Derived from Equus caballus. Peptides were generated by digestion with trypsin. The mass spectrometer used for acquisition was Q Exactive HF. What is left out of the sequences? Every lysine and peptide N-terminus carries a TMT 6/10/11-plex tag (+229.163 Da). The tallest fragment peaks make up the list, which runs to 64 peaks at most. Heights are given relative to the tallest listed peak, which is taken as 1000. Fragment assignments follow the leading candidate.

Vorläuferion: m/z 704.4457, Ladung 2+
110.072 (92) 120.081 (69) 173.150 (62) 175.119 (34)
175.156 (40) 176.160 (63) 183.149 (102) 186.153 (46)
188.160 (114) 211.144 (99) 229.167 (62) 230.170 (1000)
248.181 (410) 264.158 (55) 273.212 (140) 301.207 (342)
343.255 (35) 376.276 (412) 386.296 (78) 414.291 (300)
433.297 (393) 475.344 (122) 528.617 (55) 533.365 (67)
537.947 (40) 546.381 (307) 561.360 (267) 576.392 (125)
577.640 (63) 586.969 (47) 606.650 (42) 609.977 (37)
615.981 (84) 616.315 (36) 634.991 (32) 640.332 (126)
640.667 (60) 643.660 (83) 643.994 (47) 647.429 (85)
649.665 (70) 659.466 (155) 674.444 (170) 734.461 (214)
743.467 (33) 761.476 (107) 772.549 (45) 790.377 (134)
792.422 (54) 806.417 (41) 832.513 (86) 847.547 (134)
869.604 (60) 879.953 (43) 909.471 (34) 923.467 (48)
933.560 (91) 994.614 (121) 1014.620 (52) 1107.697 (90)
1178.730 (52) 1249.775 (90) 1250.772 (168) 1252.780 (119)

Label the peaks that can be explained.
376.276 y1 +K; 475.344 y2 +V; 576.392 y3 +T; 647.429 y4 +A; 734.461 y5 +S; 847.547 y6 +L; 994.614 y7 +F; 1107.697 y8 +L; 301.207 b1 +A; 414.291 b2 +L; 561.360 b3 +F; 674.444 b4 +L; 761.476 b5 +S; 832.513 b6 +A; 933.560 b7 +T; 743.467 b5-H2O; 1014.620 b8-H2O; 273.212 a1; 386.296 a2; 533.365 a3; 120.081 immonium F; 230.170 tag ion

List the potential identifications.
ALFLSATVK
Certainty: confident